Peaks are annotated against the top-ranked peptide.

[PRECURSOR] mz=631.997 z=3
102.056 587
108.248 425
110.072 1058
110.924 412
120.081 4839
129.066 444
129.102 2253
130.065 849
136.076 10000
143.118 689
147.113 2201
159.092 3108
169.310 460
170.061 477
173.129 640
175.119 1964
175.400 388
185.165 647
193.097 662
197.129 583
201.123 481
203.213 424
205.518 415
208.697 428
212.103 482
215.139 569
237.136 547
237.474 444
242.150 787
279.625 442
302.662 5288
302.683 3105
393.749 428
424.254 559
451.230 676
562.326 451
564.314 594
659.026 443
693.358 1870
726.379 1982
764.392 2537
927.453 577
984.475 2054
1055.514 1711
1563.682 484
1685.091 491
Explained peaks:
y1: 175.12
y3: 451.23
y4: 564.31
y5: 693.36
y6: 764.39
y7: 927.45
y8: 984.48
y9: 1055.51
b2: 242.15
b7: 726.38
int. AG: 129.07
imm E: 102.06
imm F: 120.08
imm Y: 136.08
Proposed sequence: IQEGINALAGYAEIFQ[Deamidated]R
Probability correct: 98%
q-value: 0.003
Neutral mass: 1892.969 Da

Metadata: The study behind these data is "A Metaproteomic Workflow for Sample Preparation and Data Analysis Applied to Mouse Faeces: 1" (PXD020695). Proteolysis was carried out with trypsin. Instrument: Q Exactive HF (fragmentation by HCD).